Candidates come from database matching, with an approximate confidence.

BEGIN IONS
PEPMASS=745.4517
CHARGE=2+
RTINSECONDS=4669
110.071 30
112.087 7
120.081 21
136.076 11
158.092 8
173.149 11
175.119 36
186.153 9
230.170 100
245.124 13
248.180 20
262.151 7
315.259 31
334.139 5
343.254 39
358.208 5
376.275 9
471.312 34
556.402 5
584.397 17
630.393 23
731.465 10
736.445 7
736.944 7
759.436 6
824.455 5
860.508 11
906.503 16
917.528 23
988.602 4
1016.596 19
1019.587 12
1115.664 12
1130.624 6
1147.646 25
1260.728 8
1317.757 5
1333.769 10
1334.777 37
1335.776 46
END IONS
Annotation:
* 230.170 = tag ion
* 343.254 = b1
* 175.119 = y1
* 471.312 = b2
* 315.259 = a1
* 1147.646 = y10
* 917.528 = b6
* 630.393 = y6
* 120.081 = Imm-F
* 1016.596 = b7
* 584.397 = b3
* 906.503 = y8
* 245.124 = y2-NH3
* 1115.664 = b8
* 1019.587 = y9
* 860.508 = b5
* 731.465 = b4
* 158.092 = y1-NH3
* 736.944 = precursor-NH3²⁺
* 262.151 = y2
* 112.087 = Imm-R-NH3
* 736.445 = precursor-H2O²⁺
* 1130.624 = y10-NH3
* 759.436 = y7
* 556.402 = a3
* 358.208 = y3-NH3
* 334.139 = FEG internal
* 988.602 = a7
Best hit: (tmt)-IQIFEGVVISR (prob. 99%)
Modified residues: a TMT 6/10/11-plex tag on the N-terminus
Molecular formula: C66[13C]4H117N16[15N]O18
Theoretical neutral mass: 1488.8867 Da
Share of listed intensity explained: 72%

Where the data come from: Proteins were proteolysed with trypsin. How were the spectra acquired? On Q Exactive, using HCD.